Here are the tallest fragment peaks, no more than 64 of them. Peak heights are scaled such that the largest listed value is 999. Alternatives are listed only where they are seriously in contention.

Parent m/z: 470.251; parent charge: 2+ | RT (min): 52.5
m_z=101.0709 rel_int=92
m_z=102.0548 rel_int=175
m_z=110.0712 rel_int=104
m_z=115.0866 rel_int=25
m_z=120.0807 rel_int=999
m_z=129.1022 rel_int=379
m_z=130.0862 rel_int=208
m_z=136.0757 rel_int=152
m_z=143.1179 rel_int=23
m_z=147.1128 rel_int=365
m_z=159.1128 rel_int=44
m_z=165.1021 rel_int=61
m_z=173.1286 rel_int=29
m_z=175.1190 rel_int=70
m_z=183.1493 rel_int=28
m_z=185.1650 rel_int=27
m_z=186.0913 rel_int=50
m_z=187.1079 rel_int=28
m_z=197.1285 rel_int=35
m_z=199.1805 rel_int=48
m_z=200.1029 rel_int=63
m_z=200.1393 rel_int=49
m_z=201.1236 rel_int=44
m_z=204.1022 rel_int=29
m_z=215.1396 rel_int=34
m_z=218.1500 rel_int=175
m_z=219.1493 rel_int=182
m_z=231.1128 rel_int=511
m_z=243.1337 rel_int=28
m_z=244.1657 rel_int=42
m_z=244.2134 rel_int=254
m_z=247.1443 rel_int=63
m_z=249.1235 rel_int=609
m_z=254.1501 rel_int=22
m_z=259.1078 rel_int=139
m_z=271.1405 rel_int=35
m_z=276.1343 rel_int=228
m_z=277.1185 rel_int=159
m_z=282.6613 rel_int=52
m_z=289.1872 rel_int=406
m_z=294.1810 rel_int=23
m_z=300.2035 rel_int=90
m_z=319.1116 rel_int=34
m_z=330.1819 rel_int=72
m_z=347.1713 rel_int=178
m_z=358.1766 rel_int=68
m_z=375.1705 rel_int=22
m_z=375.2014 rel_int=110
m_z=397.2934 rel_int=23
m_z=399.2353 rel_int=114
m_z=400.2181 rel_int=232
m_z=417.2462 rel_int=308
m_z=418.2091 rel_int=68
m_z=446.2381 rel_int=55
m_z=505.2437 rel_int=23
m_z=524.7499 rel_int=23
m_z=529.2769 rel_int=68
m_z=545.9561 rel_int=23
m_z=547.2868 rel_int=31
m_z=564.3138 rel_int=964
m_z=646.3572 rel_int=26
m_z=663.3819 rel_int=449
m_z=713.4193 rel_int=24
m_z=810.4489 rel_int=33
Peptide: EFVFQAAK (prob. 99%)
Molecular formula: C45H66N10O12 | Backbone bonds with an ion: 7 of 7 | Organism: Entamoeba histolytica | Residues whose order the peaks leave open: none
Interpreted peaks:
m_z=101.0709 rel_int=92 id=imm. Q
m_z=102.0548 rel_int=175 id=a1
m_z=110.0712 rel_int=104 id=?
m_z=115.0866 rel_int=25 id=?
m_z=120.0807 rel_int=999 id=imm. F
m_z=129.1022 rel_int=379 id=y1-H2O
m_z=130.0862 rel_int=208 id=y1-NH3
m_z=136.0757 rel_int=152 id=?
m_z=143.1179 rel_int=23 id=?
m_z=147.1128 rel_int=365 id=y1
m_z=159.1128 rel_int=44 id=?
m_z=165.1021 rel_int=61 id=?
m_z=173.1286 rel_int=29 id=?
m_z=175.1190 rel_int=70 id=?
m_z=183.1493 rel_int=28 id=?
m_z=185.1650 rel_int=27 id=?
m_z=186.0913 rel_int=50 id=?
m_z=187.1079 rel_int=28 id=?
m_z=197.1285 rel_int=35 id=?
m_z=199.1805 rel_int=48 id=?
m_z=200.1029 rel_int=63 id=internal-QA
m_z=200.1393 rel_int=49 id=y2-H2O
m_z=201.1236 rel_int=44 id=y2-NH3
m_z=204.1022 rel_int=29 id=?
m_z=215.1396 rel_int=34 id=?
m_z=218.1500 rel_int=175 id=y2
m_z=219.1493 rel_int=182 id=internal-FV-CO
m_z=231.1128 rel_int=511 id=?
m_z=243.1337 rel_int=28 id=?
m_z=244.1657 rel_int=42 id=?
m_z=244.2134 rel_int=254 id=?
m_z=247.1443 rel_int=63 id=internal-FV
m_z=249.1235 rel_int=609 id=a2
m_z=254.1501 rel_int=22 id=?
m_z=259.1078 rel_int=139 id=b2-H2O
m_z=271.1405 rel_int=35 id=internal-QAA
m_z=276.1343 rel_int=228 id=internal-FQ
m_z=277.1185 rel_int=159 id=b2
m_z=282.6613 rel_int=52 id=y5²⁺
m_z=289.1872 rel_int=406 id=y3
m_z=294.1810 rel_int=23 id=?
m_z=300.2035 rel_int=90 id=?
m_z=319.1116 rel_int=34 id=?
m_z=330.1819 rel_int=72 id=?
m_z=347.1713 rel_int=178 id=internal-FQA
m_z=358.1766 rel_int=68 id=b3-H2O
m_z=375.1705 rel_int=22 id=?
m_z=375.2014 rel_int=110 id=internal-VFQ
m_z=397.2934 rel_int=23 id=?
m_z=399.2353 rel_int=114 id=y4-H2O
m_z=400.2181 rel_int=232 id=y4-NH3
m_z=417.2462 rel_int=308 id=y4
m_z=418.2091 rel_int=68 id=internal-FQAA
m_z=446.2381 rel_int=55 id=internal-VFQA
m_z=505.2437 rel_int=23 id=b4-H2O
m_z=524.7499 rel_int=23 id=?
m_z=529.2769 rel_int=68 id=?
m_z=545.9561 rel_int=23 id=?
m_z=547.2868 rel_int=31 id=y5-NH3
m_z=564.3138 rel_int=964 id=y5
m_z=646.3572 rel_int=26 id=y6-NH3
m_z=663.3819 rel_int=449 id=y6
m_z=713.4193 rel_int=24 id=?
m_z=810.4489 rel_int=33 id=y7

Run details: Taxon: Entamoeba histolytica HM-1:IMSS. Digestion enzyme: trypsin. The spectra were recorded on Orbitrap Fusion Lumos.